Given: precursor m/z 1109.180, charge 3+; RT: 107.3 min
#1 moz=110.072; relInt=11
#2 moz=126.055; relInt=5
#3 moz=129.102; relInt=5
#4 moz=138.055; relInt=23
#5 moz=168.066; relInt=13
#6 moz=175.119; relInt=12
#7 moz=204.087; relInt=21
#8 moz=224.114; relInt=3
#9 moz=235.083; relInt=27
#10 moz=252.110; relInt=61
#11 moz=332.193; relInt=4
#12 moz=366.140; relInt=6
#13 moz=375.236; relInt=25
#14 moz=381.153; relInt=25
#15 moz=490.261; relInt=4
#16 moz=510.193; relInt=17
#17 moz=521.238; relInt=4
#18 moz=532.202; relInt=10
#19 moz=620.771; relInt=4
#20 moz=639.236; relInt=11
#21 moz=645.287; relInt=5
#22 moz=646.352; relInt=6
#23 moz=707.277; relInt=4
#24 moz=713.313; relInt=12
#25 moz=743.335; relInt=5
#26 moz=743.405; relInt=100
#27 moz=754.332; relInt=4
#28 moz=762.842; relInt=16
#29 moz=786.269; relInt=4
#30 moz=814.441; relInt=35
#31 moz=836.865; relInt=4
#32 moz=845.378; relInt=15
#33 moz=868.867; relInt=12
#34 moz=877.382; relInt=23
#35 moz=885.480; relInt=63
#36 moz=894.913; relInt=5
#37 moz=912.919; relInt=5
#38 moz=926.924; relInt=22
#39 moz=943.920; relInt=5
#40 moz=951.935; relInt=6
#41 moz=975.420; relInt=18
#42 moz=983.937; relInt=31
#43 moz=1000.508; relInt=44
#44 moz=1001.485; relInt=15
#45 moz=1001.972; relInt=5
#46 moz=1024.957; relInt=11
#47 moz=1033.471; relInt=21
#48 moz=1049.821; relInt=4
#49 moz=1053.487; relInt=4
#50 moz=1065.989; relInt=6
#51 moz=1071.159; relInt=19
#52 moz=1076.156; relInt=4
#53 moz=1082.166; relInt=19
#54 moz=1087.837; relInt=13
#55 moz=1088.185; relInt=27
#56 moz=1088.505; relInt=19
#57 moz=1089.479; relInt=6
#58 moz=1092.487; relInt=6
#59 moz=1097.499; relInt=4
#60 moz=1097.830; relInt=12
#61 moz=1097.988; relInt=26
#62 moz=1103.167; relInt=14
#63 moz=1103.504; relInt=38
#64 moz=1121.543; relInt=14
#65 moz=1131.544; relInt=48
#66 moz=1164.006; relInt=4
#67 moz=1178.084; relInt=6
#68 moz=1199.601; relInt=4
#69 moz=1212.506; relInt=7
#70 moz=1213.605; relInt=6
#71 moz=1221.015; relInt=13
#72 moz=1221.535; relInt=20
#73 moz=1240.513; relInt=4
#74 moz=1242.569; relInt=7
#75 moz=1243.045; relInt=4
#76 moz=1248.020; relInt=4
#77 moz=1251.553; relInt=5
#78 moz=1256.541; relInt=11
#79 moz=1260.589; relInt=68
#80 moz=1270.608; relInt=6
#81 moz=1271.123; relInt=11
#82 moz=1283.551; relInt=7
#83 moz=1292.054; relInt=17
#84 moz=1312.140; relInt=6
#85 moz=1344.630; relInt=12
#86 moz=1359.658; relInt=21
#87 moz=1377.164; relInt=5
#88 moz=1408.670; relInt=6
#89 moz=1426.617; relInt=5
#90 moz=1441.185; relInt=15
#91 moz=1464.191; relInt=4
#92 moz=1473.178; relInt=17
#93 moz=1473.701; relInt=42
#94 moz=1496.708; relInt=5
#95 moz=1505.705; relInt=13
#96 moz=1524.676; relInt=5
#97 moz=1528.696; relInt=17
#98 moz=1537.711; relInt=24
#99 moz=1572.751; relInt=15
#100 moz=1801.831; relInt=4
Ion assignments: {"y7": 743.405, "y12": 1260.589, "y9": 885.480, "b2": 252.110, "y11": 1131.544, "y10": 1000.508, "y14": 1473.701, "precursor-17^3": 1103.504, "y8": 814.441, "b18^2": 983.937, "b2-17": 235.083, "b20^2": 1097.988, "y3": 375.236, "b3": 381.153, "y29^2": 1537.711, "b16^2": 877.382, "b17^2": 926.924, "b19^2": 1033.471, "y13": 1359.658, "y30^3": 1071.159, "b18-17^2": 975.420, "y29-18^2": 1528.696, "b24^2": 1292.054, "y28^2": 1473.178, "b4": 510.193, "b13^2": 762.842, "y28-64^2": 1441.185, "y15": 1572.751, "y22^2": 1121.543, "precursor-18^3": 1103.167, "y29-64^2": 1505.705, "precursor-64^3": 1087.837, "b22^2": 1221.015, "y1": 175.119, "b16-17^2": 868.867, "b12^2": 713.313, "b5": 639.236, "b23^2": 1256.541, "immonium H": 110.072, "b19-17^2": 1024.957, "y12-18": 1242.569, "b24-17^2": 1283.551, "b22-17^2": 1212.506, "b20-17^2": 1089.479, "y23^2": 1178.084, "y24^2": 1213.605, "y25^2": 1270.608, "y6": 646.352, "y27^2": 1408.670, "b13": 1524.676, "y28-18^2": 1464.191, "b6": 786.269, "y18": 1801.831, "b23-17^2": 1248.020, "y4": 490.261, "b10^2": 620.771, "b13-17^2": 754.332, "a2": 224.114}
First choice: NHEEEM[+15.9949]NALRGQVGGDVNVEMDAAPGVDLSR (0.99)
Elemental formula: C134H217N43O52S2
Protein match: Keratin, type I cytoskeletal 14 (KRT14, P02533)
Location: 252-282
Measured neutral mass: 3324.518 Da
Residues whose order the peaks leave open: G11-Q12, G14-D16, G26-V27, L29-S30

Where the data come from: The sample is from Homo sapiens. Experimental condition: material: stimulated saliva; extract: LysC and trypsin digest; method: nano-LC C18 reversed phase, Q Exactive HF, top12 DDA HCD. Protease: trypsin. MS/MS fragmentation: HCD.